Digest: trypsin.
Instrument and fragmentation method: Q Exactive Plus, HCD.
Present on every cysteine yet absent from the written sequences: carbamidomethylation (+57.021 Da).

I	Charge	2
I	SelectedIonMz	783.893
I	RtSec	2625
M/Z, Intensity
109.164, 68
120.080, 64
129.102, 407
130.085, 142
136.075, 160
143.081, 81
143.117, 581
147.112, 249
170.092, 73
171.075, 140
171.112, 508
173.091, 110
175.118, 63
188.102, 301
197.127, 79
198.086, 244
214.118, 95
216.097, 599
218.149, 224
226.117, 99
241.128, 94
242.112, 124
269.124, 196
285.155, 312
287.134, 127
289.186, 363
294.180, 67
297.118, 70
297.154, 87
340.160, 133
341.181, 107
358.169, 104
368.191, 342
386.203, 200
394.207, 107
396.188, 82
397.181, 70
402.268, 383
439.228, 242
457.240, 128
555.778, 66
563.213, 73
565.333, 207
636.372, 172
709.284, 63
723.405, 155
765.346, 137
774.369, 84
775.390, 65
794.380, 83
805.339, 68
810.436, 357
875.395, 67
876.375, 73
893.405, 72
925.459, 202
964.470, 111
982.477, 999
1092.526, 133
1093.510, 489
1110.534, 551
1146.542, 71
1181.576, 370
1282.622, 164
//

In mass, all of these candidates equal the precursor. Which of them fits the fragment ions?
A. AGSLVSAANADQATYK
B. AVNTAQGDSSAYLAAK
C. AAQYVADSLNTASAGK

B
Per candidate, the matched b and y ions number 2 for A, 18 for B and 2 for C.

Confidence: 99%
Identified fragments:
129.102  y1-H2O
130.085  y1-NH3
136.075  imm(Y)
143.081  internal AA
143.117  a2
147.112  y1
171.112  b2
173.091  internal TA
188.102  internal NT-CO
198.086  internal NT-H2O
214.118  internal VN
216.097  internal NT
218.149  y2
269.124  internal NTA-H2O
285.155  b3
287.134  internal NTA
289.186  y3
358.169  internal TAQG
368.191  b4-H2O
386.203  b4
402.268  y4
439.228  b5-H2O
457.240  b5
555.778  y11(2+)
565.333  y5
636.372  y6
723.405  y7
810.436  y8
925.459  y9
964.470  y10-H2O
982.477  y10
1092.526  y11-H2O
1093.510  y11-NH3
1110.534  y11
1181.576  y12
1282.622  y13